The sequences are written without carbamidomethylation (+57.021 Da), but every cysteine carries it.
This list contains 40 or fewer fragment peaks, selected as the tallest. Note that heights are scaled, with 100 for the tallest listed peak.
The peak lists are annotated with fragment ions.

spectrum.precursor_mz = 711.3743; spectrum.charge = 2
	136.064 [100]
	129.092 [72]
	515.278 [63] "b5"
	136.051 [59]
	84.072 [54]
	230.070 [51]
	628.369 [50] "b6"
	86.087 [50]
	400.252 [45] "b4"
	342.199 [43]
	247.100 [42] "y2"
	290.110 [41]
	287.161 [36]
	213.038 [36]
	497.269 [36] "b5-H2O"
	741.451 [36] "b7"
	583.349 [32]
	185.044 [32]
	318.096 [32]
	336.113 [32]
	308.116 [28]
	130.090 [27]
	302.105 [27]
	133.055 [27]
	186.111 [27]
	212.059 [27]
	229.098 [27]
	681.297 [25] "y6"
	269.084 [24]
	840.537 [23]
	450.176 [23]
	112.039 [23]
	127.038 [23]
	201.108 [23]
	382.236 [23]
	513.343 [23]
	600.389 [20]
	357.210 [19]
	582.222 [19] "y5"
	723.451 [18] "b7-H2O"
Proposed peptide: TGKLDLIVN[+0.9840]GYNN (confidence 90%)
Monoisotopic mass: 1420.7198 Da | Bond coverage: 6 of 12 | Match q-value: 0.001 | Species: Bacillus subtilis | Residues whose order the peaks leave open: T1-L4, N9-Y11

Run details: Sample from Bacillus subtilis. Experimental condition: extract: phosphopeptide enrichment. Enzyme used for proteolysis: trypsin. MS/MS acquired on TripleTOF 5600.